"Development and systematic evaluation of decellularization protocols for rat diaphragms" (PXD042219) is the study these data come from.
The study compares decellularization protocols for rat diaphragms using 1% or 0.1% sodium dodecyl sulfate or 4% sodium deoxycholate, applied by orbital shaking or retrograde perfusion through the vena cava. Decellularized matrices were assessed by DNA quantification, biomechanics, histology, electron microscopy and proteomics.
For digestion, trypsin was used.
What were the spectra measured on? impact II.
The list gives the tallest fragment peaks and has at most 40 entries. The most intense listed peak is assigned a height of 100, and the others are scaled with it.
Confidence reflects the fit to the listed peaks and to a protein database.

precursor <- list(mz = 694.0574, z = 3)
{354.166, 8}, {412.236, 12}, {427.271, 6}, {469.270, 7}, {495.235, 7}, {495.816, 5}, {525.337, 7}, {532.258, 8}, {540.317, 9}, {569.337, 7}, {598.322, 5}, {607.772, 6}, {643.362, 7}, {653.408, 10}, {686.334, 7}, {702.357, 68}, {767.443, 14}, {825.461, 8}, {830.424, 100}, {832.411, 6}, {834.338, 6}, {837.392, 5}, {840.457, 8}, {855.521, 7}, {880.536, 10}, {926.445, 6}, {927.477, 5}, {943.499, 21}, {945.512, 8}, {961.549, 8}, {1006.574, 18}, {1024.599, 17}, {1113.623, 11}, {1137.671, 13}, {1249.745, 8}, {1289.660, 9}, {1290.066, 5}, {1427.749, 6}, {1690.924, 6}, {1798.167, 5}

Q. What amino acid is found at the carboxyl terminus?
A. Arginine, written R.

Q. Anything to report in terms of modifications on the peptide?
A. No modifications to list.

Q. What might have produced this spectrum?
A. LNQLAINLSGIIQGINQDR
Probability correct: 0.99

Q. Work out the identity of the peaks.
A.
469.270,b4
532.258,y4
540.317,b5
653.408,b6
702.357,y6
767.443,b7
830.424,y7
880.536,b8
943.499,y8
1006.574,b10-18
1024.599,b10
1113.623,y10
1137.671,b11
1427.749,y13

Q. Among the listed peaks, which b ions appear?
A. b4, b5, b6, b7, b8, b10 and b11.